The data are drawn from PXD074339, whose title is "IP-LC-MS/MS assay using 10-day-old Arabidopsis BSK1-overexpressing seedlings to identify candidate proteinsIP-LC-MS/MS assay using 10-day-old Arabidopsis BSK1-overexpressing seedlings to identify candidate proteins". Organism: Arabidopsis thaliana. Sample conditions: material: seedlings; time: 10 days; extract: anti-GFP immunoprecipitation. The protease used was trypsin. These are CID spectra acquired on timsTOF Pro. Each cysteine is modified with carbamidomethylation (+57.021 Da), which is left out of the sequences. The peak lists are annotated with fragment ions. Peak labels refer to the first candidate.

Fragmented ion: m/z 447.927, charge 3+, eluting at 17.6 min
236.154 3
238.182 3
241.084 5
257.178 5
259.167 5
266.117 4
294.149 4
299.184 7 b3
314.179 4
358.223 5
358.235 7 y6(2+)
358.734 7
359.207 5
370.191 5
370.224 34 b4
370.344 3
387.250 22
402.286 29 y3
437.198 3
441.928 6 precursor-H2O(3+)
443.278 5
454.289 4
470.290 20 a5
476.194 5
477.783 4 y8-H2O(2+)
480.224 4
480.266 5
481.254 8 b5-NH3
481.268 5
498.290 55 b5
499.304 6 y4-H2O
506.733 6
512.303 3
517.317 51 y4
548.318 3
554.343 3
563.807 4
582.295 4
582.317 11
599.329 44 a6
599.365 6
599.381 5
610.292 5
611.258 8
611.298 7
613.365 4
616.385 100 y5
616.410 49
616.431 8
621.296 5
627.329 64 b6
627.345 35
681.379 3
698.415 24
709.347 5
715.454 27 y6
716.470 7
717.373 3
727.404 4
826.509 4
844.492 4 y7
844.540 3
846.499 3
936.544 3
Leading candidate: RAAAQEVVDKVR, almost certain
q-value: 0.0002